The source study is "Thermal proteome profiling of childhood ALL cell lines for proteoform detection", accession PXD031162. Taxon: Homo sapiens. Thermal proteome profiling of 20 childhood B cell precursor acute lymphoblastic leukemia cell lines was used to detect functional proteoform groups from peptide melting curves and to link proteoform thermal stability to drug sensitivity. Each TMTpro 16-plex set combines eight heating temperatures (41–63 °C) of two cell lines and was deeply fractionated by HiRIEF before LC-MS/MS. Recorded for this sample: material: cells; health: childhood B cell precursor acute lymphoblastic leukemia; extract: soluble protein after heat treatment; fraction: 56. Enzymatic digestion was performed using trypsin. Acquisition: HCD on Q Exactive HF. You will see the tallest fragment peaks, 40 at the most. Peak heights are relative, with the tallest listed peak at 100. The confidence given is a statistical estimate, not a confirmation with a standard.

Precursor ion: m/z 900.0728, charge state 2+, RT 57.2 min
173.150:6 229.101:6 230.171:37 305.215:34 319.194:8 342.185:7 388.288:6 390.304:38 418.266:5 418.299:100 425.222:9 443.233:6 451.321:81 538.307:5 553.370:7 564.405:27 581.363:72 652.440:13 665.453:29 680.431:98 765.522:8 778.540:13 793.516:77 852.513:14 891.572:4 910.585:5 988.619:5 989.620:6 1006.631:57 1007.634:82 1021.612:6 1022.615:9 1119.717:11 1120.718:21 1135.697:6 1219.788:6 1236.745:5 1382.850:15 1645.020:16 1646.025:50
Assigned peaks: 451.321 (y1) | 564.405 (y2) | 665.453 (y3) | 778.540 (y4) | 1006.631 (y6) | 1119.717 (y7) | 418.299 (b1) | 581.363 (b2) | 680.431 (b3) | 793.516 (b4) | 1021.612 (b6) | 988.619 (y6-18) | 390.304 (a1) | 553.370 (a2) | 652.440 (a3) | 765.522 (a4) | 229.101 (internal-PM) | 342.185 (internal-LPM) | 443.233 (internal-PMLT) | 305.215 (whole tag) | 989.620 (y6-18 13C)
Interpretation: [+304.2071]-IYVLPMLTIK[+304.2071]
Match probability: 0.99
Molecular formula: C74[13C]14H149N13[15N]4O19S
Bonds covered: 8 of 9
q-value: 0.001
Taxon: Homo sapiens
Residues the ladder does not order: P5-M6